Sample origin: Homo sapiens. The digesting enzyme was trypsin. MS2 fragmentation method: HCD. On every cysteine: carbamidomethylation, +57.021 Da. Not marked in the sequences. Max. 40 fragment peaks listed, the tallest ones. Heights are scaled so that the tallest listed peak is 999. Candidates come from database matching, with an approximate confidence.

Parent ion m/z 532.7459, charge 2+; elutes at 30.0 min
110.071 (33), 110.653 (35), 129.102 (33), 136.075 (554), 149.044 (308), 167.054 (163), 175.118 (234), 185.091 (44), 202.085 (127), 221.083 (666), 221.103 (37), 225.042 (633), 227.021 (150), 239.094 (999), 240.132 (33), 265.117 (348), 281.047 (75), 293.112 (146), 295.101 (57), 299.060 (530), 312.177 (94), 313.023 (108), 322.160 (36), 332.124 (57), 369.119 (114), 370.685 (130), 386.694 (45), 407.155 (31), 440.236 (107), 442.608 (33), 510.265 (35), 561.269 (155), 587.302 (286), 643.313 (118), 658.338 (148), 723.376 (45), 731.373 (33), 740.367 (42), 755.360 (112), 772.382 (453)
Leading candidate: YENAFQHR (very high)
Modifications: none | Elemental formula: C47H65N15O14 | Monoisotopic mass: 1063.4835 Da | Protein's organism: Homo sapiens | Stretches of unproven order: Y1-E2
Identified fragments:
175.118 y1
312.177 y2
440.236 y3
587.302 y4
658.338 y5
772.382 y6
386.694 y6²⁺
293.112 b2
407.155 b3
755.360 y6-NH3
265.117 a2
110.071 imm. H
136.075 imm. Y